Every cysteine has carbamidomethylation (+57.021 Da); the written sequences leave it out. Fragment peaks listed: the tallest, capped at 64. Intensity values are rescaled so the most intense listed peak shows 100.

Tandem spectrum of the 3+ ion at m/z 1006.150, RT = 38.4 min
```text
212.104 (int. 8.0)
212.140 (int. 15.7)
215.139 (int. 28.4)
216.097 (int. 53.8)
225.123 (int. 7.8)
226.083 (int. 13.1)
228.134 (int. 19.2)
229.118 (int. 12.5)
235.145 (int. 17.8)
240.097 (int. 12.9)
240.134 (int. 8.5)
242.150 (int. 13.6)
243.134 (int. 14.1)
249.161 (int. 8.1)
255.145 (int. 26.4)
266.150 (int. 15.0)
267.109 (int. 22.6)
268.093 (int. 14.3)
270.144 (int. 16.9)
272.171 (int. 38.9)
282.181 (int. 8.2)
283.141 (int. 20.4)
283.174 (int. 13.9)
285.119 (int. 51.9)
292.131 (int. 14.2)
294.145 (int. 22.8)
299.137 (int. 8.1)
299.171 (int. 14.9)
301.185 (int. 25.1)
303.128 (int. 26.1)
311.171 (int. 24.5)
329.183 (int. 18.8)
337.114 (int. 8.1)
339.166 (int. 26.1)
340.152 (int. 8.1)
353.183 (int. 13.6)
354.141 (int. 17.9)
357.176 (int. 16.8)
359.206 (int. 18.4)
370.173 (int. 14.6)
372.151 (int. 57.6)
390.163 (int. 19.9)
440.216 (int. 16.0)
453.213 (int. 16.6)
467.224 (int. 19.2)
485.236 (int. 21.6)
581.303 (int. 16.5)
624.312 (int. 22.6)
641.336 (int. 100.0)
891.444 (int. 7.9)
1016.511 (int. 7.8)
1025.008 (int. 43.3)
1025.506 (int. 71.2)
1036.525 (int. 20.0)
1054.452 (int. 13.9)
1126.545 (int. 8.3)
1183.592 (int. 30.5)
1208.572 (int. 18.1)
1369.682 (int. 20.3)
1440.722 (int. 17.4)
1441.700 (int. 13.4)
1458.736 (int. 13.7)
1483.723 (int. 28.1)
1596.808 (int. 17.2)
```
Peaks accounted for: 272.171: y2 +PR; 359.206: y3 +S; 641.336: y6 +PGQ; 1025.008: y17^2+; 303.128: b3 +SSQ; 390.163: b4 +S; 255.145: y2-NH3; 624.312: y6-NH3; 1036.525: y9-NH3; 1183.592: y10-NH3; 1369.682: y11-NH3; 1483.723: y12-NH3; 1596.808: y13-NH3; 285.119: b3-H2O; 372.151: b4-H2O; 485.236: b5-H2O; 216.097: SQ internal; 228.134: LN internal; 283.141: PGQ internal; 311.171: QSL-H2O internal; 329.183: QSL internal; 370.173: PGQS internal; 467.224: PGQSP internal; 1025.506: y17^2+ 13C
Best match: SSQSLVYSDGNTYLNWFQQRPGQSPR isolated at M+1
Certainty: about even
Measured neutral mass: 3015.428 Da (M+1 peak)

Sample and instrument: organism=Homo sapiens. Experimental condition: material: urinary exosomes. Digestion: trypsin. Note that fragmentation was by HCD.